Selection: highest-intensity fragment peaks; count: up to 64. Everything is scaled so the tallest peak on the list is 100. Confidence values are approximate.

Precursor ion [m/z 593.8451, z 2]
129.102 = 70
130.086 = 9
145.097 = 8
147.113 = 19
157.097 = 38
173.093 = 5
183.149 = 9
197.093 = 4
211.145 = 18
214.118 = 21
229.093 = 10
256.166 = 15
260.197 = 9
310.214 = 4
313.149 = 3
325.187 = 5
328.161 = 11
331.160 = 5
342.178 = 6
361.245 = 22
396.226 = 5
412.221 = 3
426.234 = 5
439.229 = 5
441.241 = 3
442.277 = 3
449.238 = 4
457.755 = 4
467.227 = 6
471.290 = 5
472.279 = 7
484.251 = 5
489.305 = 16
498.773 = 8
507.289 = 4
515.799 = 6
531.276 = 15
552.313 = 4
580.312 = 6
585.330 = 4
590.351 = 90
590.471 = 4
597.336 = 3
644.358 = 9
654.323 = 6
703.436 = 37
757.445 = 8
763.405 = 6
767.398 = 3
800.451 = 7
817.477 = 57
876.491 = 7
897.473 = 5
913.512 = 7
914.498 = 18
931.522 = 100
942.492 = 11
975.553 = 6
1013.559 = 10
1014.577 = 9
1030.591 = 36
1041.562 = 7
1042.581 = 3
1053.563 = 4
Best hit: GVVNNITQTIK
P(correct): 0.99
Could also be: none in contention
Molecular formula: C51H91N15O17 | Calculated mass: 1185.6717 Da | Intensity explained: 77% | Bonds covered: 9 of 10 | Source protein: Cell division protein FtsA (ftsA, F0RDT6) | Location: 46-56 | Taxon: Cellulophaga lytica | Residues the ladder does not order: G1-V2
Fragment assignments: y(1) = 147.11 | y(2) = 260.20 | y(3) = 361.25 | y(4) = 489.31 | y(5) = 590.35 | y(6) = 703.44 | y(7) = 817.48 | y(8) = 931.52 | y(9) = 1030.59 | y(9) 2+ = 515.80 | b(2) = 157.10 | b(3) = 256.17 | b(5) = 484.25 | b(6) = 597.34 | y(1)-NH3 = 130.09 | y(4)-H2O = 471.29 | y(4)-NH3 = 472.28 | y(7)-NH3 = 800.45 | y(8)-H2O = 913.51 | y(8)-NH3 = 914.50 | y(8)-NH3 2+ = 457.76 | y(9)-NH3 = 1013.56 | y(9)-NH3 2+ = 507.29 | b(5)-NH3 = 467.23 | b(6)-NH3 = 580.31 | a(2) = 129.10 | precursor-NH3 2+ = 585.33 | int. VN = 214.12 | int. NN = 229.09 | int. TQT-H2O = 313.15 | int. VNN = 328.16 | int. TQT = 331.16 | int. NNI = 342.18

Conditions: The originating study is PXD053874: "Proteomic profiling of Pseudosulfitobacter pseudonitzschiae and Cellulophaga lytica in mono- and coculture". Species listed for the study: Cellulophaga lytica and Pseudosulfitobacter pseudonitzschiae. Experimental condition: material: cells from agar colonies; medium: RMAR agar (1.2% agar). The enzyme used for digestion was trypsin. Fragmentation: HCD; instrument: Orbitrap Exploris 480.